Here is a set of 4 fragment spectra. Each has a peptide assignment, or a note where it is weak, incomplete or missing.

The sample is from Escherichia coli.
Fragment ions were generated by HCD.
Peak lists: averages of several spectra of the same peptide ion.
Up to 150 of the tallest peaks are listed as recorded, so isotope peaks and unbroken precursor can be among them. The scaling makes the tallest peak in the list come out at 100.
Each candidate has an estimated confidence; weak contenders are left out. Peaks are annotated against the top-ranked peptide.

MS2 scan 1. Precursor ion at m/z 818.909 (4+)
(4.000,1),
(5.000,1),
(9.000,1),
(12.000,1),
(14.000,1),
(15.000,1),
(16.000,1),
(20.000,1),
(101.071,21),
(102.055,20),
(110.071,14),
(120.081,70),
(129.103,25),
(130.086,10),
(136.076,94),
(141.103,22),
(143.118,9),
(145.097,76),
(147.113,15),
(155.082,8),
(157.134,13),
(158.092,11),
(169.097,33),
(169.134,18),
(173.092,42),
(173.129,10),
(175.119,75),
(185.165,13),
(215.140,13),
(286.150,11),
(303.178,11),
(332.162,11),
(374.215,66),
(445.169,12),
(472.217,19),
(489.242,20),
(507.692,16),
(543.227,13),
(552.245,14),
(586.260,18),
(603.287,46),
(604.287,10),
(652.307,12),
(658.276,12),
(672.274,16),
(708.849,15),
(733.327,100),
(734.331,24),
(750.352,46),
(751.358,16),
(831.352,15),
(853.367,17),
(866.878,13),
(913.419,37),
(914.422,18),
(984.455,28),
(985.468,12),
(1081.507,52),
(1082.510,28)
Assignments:
175.119  y1
303.178  y2
374.215  y3
489.242  y4
603.287  y5
750.352  y6
913.419  y7
984.455  y8
1081.507  y9
169.097  b4+++
158.092  y1-NH3
286.150  y2-NH3
472.217  y4-NH3
586.260  y5-NH3
733.327  y6-NH3
145.097  internal-TA-CO
155.082  internal-TA-H2O
173.092  internal-TA
215.140  internal-IT
332.162  internal-PAY
101.071  imm. Q
102.055  imm. E
120.081  imm. F
136.076  imm. Y
604.287  y5 iso1
734.331  y6-NH3 iso1
751.358  y6 iso1
914.422  y7 iso1
985.468  y8 iso1
1082.510  y9 iso1
Peptide matches:
1. M(+15.99)KKTAEDYLGEPVTEAVITVPAYFNDAQR (90%)
Modified residues: oxidation on M1; Calculated monoisotopic mass: 3271.6071 Da; Bonds covered: 10 of 28; Species: Escherichia coli

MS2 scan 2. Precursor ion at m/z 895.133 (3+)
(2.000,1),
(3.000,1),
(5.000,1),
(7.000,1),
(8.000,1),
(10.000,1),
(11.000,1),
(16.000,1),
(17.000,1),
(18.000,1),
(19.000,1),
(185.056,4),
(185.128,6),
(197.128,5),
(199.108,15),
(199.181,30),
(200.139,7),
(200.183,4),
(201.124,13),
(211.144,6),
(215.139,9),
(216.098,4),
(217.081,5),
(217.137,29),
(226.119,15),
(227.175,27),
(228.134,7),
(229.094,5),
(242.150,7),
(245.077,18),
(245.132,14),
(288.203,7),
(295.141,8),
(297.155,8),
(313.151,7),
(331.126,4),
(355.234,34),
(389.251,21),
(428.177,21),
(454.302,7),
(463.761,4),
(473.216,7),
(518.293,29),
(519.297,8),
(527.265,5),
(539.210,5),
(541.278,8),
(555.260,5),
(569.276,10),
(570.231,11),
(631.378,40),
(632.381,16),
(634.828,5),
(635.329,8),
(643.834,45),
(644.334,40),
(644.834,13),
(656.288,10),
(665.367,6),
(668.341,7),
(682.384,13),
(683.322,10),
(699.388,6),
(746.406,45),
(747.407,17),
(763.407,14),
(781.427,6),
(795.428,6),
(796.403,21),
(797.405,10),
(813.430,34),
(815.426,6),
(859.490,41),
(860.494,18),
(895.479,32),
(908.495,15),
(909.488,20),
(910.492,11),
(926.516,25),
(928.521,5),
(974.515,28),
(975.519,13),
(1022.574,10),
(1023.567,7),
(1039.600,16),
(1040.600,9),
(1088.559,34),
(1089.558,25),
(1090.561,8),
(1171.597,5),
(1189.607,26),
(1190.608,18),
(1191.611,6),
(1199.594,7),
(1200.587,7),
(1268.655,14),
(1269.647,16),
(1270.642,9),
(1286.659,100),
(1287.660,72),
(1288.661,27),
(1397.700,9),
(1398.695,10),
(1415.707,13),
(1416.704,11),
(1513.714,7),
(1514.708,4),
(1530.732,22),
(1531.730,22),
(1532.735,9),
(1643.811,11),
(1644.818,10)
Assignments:
288.203  y2
389.251  y3
518.293  y4
631.378  y5
746.406  y6
859.490  y7
974.515  y8
1088.559  y9
1189.607  y10
1286.659  y11
643.834  y11++
1415.707  y12
1530.732  y13
1643.811  y14
227.175  b2
355.234  b3
454.302  b4
1171.597  y10-H2O
634.828  y11-H2O++
1513.714  y13-NH3
665.367  b7-H2O
796.403  b8-H2O
909.488  b9-H2O
1022.574  b10-H2O
199.181  a2
197.128  internal-TL-H2O
199.108  internal-PT
200.139  internal-QV-CO
215.139  internal-TL
216.098  internal-TN
217.081  internal-DE-CO
217.137  internal-ML-CO
228.134  internal-QV
242.150  internal-LQ
245.077  internal-DE
245.132  internal-ML
295.141  internal-PTN-H2O
313.151  internal-PTN
331.126  internal-TND
428.177  internal-PTND
656.288  internal-PTNDLD
200.183  a2 iso1
519.297  y4 iso1
632.381  y5 iso1
644.334  y11++ iso1
644.834  y11++ iso2
747.407  y6 iso1
797.405  b8-H2O iso1
860.494  y7 iso1
910.492  b9-H2O iso1
975.519  y8 iso1
1023.567  b10-H2O iso1
1089.558  y9 iso1
1090.561  y9 iso2
1190.608  y10 iso1
1191.611  y10 iso2
1287.660  y11 iso1
1288.661  y11 iso2
1416.704  y12 iso1
1514.708  y13-NH3 iso1
1531.730  y13 iso1
1532.735  y13 iso2
1644.818  y14 iso1
Peptide matches:
1. LLQVGGN(+0.98)MLLLDEPTNDLDIETLR (99%)
Modified residues: deamidation on N7; Calculated monoisotopic mass: 2682.3786 Da; Bonds covered: 16 of 23; Species: Escherichia coli

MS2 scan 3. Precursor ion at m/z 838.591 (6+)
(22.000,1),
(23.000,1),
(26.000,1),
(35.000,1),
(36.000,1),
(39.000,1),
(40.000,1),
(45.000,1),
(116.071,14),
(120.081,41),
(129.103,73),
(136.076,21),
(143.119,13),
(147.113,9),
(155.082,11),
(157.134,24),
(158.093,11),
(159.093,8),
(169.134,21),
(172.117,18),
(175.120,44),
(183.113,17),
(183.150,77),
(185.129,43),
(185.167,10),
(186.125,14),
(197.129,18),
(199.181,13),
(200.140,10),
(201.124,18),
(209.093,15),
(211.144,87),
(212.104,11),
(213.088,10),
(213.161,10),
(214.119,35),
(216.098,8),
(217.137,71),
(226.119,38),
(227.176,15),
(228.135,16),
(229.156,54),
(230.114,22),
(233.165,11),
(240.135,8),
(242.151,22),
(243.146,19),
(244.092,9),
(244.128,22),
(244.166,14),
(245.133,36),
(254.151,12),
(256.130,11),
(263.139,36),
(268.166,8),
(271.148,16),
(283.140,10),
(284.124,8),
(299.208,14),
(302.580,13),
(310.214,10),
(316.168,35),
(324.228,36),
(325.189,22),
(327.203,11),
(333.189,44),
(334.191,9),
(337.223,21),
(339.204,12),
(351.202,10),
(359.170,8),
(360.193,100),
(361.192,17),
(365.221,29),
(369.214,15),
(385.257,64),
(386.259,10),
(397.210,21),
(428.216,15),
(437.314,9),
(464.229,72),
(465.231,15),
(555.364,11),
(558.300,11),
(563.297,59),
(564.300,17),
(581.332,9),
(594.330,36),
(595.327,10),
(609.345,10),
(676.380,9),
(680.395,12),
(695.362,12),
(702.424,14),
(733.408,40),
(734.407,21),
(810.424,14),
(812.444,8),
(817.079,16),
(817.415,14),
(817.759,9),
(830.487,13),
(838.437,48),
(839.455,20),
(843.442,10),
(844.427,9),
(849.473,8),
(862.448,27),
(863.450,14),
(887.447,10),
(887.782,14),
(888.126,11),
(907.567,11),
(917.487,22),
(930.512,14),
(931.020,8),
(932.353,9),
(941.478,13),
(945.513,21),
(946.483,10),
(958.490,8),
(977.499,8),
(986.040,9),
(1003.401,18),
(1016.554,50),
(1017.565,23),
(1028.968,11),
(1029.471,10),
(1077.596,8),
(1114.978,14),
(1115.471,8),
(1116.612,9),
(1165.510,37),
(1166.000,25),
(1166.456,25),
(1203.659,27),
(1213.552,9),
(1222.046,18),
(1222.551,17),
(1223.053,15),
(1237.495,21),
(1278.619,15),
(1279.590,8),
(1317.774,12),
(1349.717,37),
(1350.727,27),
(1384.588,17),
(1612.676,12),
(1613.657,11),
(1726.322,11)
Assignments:
175.120  y1
333.189  y3
464.229  y4
563.297  y5
676.380  y6
733.408  y7
862.448  y8
228.135  b2
158.093  y1-NH3
316.168  y3-NH3
844.427  y8-H2O
339.204  b3-NH3
268.166  b5-NH3++
397.210  b7-NH3++
200.140  a2
334.191  y3 iso1
465.231  y4 iso1
564.300  y5 iso1
734.407  y7 iso1
863.450  y8 iso1
Peptide matches:
1. LNKPVEELNIITC(+57.02)HLGN(+0.98)GGSVSAIRN(+0.98)GKC(+57.02)VDTSM(+15.99)GLTPLEGLVMGTR (40%)
2. LNKPVEELN(+0.98)IITC(+57.02)HLGN(+0.98)GGSVSAIRNGKC(+57.02)VDTSM(+15.99)GLTPLEGLVMGTR (10%)
3. LNKPVEELN(+0.98)IITC(+57.02)HLGNGGSVSAIRN(+0.98)GKC(+57.02)VDTSM(+15.99)GLTPLEGLVMGTR (10%)
Positional isomers that this scan does not fully resolve.

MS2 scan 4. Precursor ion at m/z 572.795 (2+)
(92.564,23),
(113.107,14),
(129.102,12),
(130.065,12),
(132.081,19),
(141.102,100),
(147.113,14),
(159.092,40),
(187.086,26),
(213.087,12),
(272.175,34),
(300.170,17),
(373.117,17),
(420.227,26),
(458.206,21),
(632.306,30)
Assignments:
147.113  y1
420.227  y4
632.306  y6
300.170  b2
129.102  y1-H2O
272.175  a2
373.117  internal-PDCG
159.092  imm. W
Peptide matches:
1. LWVNPDCGLK (90%)
Modified residues: none; Calculated monoisotopic mass: 1143.5747 Da; Bonds covered: 4 of 9; Species: Escherichia coli